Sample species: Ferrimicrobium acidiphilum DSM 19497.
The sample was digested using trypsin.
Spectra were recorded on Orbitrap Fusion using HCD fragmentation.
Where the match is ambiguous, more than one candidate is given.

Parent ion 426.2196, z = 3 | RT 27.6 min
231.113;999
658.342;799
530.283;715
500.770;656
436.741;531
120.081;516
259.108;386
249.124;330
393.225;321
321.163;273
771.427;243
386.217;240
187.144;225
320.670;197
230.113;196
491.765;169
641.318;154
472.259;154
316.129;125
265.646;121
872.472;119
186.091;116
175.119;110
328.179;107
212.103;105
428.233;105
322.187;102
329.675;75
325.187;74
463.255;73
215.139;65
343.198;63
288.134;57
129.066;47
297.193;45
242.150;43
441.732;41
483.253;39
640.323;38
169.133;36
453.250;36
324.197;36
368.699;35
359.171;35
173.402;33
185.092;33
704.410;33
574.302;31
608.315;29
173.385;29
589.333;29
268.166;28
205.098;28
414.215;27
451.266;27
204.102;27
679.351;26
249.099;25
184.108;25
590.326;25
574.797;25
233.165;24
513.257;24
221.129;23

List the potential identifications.
EFGATLQHAFR 0.99

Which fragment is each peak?
* 658.342 = y5
* 530.283 = y4
* 500.770 = y9^2+
* 436.741 = y7^2+
* 120.081 = immonium F
* 259.108 = b2-H2O
* 249.124 = a2
* 393.225 = y3
* 321.163 = y5-NH3^2+
* 771.427 = y6
* 386.217 = y6^2+
* 187.144 = int(TL-CO)
* 230.113 = int(GAT)
* 491.765 = y9-H2O^2+
* 641.318 = y5-NH3
* 472.259 = y8^2+
* 316.129 = b3-H2O
* 265.646 = y4^2+
* 872.472 = y7
* 175.119 = y1
* 212.103 = int(GAT-H2O)
* 322.187 = y2
* 329.675 = y5^2+
* 325.187 = int(TLQ-H2O)
* 463.255 = y8-H2O^2+
* 215.139 = int(TL)
* 343.198 = int(TLQ)
* 129.066 = int(GA)
* 242.150 = int(LQ)
* 574.302 = y10^2+
* 205.098 = int(FG)
* 513.257 = y4-NH3

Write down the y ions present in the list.
y1, y2, y3, y4, y5, y6, y7, y8, y9 and y10.

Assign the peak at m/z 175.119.
m/z 175.119 is labelled y1, which refers to the last residue (R), charge 1+.

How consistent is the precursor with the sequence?
Against the calculated m/z of 426.2193, the error is +0.7 ppm.

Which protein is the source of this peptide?
Orc1-like AAA ATPase domain-containing protein (FEAC_20330, A0A0D8FSQ2), residues 165 to 175.